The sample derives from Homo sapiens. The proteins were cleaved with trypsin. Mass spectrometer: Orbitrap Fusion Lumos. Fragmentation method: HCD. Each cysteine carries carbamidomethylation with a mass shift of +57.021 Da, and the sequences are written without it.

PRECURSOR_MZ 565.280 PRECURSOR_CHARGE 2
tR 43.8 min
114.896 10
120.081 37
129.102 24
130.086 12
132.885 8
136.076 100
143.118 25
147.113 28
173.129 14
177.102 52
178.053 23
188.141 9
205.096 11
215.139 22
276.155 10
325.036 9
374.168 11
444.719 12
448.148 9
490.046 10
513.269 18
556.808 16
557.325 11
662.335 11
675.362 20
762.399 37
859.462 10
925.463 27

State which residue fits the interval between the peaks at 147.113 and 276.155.
The gap is 129.042, which matches glutamate (E), residue mass 129.043.

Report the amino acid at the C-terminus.
K, that is, lysine.

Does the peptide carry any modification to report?
None to report.

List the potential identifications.
GFYSSQAIEK
Chance of being right: 0.99

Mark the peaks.
immonium F (120.081) | y1-H2O (129.102) | y1-NH3 (130.086) | immonium Y (136.076) | y1 (147.113) | a2 (177.102) | b2 (205.096) | y2 (276.155) | internal SSQA (374.168) | y6 (675.362) | y7 (762.399) | y8 (925.463)

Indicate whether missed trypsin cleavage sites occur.
No.

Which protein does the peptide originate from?
Guanine nucleotide exchange protein SMCR8 (SMCR8, Q8TEV9), residues 223 to 232.